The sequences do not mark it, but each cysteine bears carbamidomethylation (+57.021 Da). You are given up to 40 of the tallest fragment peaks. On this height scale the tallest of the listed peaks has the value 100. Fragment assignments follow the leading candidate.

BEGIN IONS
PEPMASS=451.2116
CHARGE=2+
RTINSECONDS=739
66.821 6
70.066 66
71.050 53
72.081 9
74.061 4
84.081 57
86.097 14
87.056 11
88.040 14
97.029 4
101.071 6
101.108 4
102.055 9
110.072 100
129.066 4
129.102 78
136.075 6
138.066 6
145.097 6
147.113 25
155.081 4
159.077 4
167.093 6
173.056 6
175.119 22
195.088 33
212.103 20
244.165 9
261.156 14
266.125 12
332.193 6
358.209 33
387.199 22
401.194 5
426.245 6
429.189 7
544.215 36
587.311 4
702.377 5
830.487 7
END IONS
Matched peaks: y1 at 147.113, y2 at 261.156, y3 at 358.209, b2 at 195.088, b3 at 266.125, b4 at 429.189, b5 at 544.215, y1-H2O at 129.102, a2 at 167.093, a4 at 401.194, internal-GA-CO at 101.071, internal-GA at 129.066, internal-PN at 212.103, P immonium at 70.066, K-NH3 immonium at 84.081, N immonium at 87.056, D immonium at 88.040, K immonium at 101.108, H immonium at 110.072, Y immonium at 136.075
Likeliest peptide: HGAYDPNK
Conf.: firm
Alternative assignments: none
Mods: none; Calculated mass: 900.4090 Da; Mass error: -0.4 ppm; Share of listed intensity explained: 72%; Stretches of unproven order: H1-G2

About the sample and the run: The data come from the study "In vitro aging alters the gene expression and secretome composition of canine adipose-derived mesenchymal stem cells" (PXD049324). The sample was taken from Canis lupus familiaris. Sample details: strain: adipose-derived mesenchymal stem cells; material: secretome (conditioned culture medium); health: healthy donor; medium: serum-free DMEM low glucose, 48 h; extract: TCA/deoxycholate protein precipitation, trypsin digest. Proteolysis: trypsin. These spectra were measured on Q Exactive Plus.